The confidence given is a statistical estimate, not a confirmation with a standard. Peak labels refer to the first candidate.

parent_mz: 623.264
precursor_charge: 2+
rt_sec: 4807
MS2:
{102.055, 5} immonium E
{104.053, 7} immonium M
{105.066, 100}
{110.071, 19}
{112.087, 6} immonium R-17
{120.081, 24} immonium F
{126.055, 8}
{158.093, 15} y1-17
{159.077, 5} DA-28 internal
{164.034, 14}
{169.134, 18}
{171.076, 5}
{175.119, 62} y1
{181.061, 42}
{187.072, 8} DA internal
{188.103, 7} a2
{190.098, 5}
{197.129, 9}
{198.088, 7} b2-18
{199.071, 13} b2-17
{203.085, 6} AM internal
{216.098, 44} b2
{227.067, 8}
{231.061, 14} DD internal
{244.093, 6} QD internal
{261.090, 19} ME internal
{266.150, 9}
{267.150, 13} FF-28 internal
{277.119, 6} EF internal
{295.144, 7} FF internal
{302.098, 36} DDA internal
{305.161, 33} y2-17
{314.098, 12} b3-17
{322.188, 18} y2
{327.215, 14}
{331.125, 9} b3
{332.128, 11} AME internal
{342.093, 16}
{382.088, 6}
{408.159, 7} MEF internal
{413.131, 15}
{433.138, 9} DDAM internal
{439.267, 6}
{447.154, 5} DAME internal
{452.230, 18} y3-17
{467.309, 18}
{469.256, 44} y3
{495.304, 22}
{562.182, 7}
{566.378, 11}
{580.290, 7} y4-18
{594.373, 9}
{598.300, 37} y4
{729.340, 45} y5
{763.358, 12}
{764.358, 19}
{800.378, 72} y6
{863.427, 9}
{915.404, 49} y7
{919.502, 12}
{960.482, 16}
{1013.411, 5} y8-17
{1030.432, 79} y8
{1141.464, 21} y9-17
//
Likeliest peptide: SQDDAMEFFR (prob. 99%)
Formula: C53H76N14O19S; Intensity explained: 65%; Cleavages seen: 8 of 9; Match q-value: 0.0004

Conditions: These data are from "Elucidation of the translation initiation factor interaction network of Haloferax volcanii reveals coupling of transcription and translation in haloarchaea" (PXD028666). Taxon: Haloferax volcanii. Enzymatic digestion was performed using trypsin. Instrument = LTQ Orbitrap Velos; fragmentation = HCD.